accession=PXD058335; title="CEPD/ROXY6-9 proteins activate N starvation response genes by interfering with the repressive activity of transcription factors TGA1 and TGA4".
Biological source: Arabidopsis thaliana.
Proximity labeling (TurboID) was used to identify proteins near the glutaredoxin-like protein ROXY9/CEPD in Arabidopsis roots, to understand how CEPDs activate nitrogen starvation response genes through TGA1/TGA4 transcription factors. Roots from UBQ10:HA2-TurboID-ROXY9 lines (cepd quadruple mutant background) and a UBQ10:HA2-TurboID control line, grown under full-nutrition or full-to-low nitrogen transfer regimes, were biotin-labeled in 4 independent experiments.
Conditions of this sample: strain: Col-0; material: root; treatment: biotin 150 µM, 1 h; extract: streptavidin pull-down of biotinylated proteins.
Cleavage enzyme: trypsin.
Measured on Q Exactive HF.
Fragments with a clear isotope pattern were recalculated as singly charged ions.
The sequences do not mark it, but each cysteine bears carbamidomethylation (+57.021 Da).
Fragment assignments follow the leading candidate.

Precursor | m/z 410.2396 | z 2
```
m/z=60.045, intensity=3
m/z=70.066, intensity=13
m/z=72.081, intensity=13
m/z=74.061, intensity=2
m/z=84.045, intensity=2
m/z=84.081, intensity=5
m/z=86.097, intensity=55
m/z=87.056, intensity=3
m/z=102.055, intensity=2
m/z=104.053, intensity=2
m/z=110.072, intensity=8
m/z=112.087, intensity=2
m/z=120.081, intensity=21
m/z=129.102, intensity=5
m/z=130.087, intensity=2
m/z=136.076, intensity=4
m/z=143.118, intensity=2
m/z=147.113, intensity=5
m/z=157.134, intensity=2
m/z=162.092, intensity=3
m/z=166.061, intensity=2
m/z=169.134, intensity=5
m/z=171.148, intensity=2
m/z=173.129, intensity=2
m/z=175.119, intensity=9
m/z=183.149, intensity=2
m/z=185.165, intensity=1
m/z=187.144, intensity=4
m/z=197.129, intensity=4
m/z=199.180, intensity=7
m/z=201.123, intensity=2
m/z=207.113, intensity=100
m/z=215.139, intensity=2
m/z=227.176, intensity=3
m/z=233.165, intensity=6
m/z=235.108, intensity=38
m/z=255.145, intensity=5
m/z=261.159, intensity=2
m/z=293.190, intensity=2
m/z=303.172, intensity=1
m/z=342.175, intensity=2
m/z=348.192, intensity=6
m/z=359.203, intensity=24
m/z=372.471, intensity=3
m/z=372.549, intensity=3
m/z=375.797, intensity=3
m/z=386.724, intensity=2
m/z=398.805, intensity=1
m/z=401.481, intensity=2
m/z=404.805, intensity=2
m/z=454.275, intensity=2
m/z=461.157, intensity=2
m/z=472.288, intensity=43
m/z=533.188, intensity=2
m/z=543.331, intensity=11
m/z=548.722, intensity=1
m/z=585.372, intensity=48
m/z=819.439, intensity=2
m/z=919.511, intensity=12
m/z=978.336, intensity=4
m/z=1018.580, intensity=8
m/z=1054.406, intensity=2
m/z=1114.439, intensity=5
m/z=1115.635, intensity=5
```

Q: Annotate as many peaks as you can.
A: y1 175.119; y3 359.203; y4 472.288; y5 585.372; y5(2+) 293.190; b2 235.108; b3 348.192; y2-17 255.145; y3-17 342.175; y4-18 454.275; a1 60.045; a2 207.113; internal LS-28 173.129; internal LL-28 199.180; internal LS 201.123; internal LL 227.176; internal FL-28 233.165; internal FL 261.159; immonium P 70.066; immonium L/I 86.097; immonium R-17 112.087; immonium F 120.081

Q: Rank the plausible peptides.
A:
1) SFLLSPR	90%

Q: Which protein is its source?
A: Uncharacterized protein (AXX17_At3g41190, A0A178VHX8), residues 455 to 461; the same sequence is also encoded elsewhere (other genes: 1).

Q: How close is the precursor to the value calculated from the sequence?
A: Against the calculated m/z of 410.2398, the error is -0.5 ppm.